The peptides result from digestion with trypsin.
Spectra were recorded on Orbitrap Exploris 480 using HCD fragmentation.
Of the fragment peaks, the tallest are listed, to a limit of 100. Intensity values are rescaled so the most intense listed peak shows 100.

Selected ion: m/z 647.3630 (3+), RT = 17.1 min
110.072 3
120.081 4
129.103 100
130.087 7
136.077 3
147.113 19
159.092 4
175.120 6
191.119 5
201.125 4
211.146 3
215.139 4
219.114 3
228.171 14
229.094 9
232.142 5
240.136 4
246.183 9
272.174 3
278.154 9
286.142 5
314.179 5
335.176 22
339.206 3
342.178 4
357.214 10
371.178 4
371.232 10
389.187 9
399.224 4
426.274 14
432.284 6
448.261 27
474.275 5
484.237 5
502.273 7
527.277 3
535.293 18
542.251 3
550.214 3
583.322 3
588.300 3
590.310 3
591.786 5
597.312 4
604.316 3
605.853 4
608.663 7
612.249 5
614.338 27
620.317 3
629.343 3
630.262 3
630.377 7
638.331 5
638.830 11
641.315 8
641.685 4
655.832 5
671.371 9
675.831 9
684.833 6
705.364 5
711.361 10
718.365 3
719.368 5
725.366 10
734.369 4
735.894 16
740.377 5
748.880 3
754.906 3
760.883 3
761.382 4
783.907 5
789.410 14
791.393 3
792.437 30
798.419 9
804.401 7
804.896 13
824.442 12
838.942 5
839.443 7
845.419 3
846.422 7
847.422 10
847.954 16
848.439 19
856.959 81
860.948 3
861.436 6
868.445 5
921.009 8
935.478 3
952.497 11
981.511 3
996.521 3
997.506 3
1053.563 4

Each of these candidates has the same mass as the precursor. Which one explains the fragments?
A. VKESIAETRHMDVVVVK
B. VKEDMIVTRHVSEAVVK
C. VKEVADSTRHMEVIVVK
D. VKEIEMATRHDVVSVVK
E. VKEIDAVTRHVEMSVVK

Answer: D

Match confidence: 99%
Fragment annotation: Imm-H (110.07) | y1-H2O (129.10) | y1-NH3 (130.09) | y1 (147.11) | b2-NH3 (211.15) | b2 (228.17) | y2 (246.18) | b3-H2O (339.21) | b3 (357.21) | internal-KEI (371.23) | y4 (432.28) | y11++ (605.85) | y16+++ (614.34) | parent-NH3+++ (641.69) | b11++ (655.83) | y12++ (671.37) | b12++ (705.36) | y13++ (735.89) | b13++ (754.91) | b14-H2O++ (789.41) | y14++ (792.44) | b14++ (798.42) | b15-H2O++ (838.94) | b15-NH3++ (839.44) | b15++ (847.95) | y15-NH3++ (848.44) | y15++ (856.96) | y16++ (921.01)
Probably mixed in: GGNIQLNLHDGR, charge 2, m/z 647.34; its peaks: y1 (175.12) | b3 (229.09) | y2 (232.14) | b4 (342.18) | b6 (583.32) | y5 (597.31) | y6 (711.36) | y7 (824.44) | y8 (952.50)